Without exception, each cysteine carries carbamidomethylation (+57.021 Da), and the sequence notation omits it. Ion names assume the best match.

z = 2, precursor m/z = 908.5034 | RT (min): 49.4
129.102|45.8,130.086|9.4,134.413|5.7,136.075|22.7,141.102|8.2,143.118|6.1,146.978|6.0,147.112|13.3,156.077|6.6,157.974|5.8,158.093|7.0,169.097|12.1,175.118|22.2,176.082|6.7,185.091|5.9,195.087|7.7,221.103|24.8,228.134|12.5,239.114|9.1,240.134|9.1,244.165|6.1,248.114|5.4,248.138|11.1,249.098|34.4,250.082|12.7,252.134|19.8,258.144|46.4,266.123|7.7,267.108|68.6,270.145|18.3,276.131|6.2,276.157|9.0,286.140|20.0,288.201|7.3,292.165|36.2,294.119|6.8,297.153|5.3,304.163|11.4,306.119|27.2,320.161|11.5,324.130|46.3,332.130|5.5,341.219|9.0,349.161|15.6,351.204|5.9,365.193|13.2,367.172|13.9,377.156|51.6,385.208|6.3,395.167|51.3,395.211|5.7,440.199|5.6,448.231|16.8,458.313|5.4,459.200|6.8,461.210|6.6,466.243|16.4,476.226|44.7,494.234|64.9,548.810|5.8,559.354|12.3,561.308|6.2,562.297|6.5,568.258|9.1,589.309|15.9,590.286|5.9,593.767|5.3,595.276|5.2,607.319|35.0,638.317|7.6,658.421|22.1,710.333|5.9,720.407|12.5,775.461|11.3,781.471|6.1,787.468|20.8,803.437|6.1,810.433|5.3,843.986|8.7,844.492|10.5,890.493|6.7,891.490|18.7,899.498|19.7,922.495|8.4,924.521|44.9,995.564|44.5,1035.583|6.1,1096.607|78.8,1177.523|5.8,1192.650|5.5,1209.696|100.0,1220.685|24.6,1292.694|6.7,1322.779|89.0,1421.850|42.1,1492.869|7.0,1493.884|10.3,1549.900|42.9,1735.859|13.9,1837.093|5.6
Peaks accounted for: y1 +R 175.118; y2 +I 288.201; y4 +GL 458.313; y5 +T 559.354; y6 +V 658.421; y7 +E 787.468; y8 +H 924.521; y9 +A 995.564; y10 +T 1096.607; y10²⁺ 548.810; y11 +L 1209.696; y12 +I 1322.779; y13 +V 1421.850; y14 +A 1492.869; y15 +G 1549.900; y15²⁺ 775.461; y16²⁺ +H 843.986; b2 +EH 267.108; b3 +G 324.130; b4 +A 395.167; b5 +V 494.234; b6 +I 607.319; b7 +L 720.407; y1-NH3 158.093; y11-NH3 1192.650; b2-H2O 249.098; b3-H2O 306.119; b4-H2O 377.156; b5-H2O 476.226; b6-H2O 589.309; b8-H2O 803.437; a2 239.114; a4 367.172; a5 466.243; precursor-H2O²⁺ 899.498; internal HG 195.087; internal GAV 228.134; internal VTG-H2O 240.134; internal VTG 258.144; internal HGA 266.123; internal GAVI 341.219; internal HGAV 365.193; y16²⁺ 13C 844.492; y14 13C 1493.884
Candidate: EHGAVILTAHEVTGLIR
Reliability: 99%
PTMs: none | Elemental formula: C80H134N24O24 | Intensity explained: 67% | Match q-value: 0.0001 | Measured neutral mass: 1814.992 Da | Order taken from the database: G14-L15

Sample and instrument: Taxon: Escherichia coli. Proteins were subjected to digestion with trypsin. Instrument and fragmentation method: Q Exactive, HCD.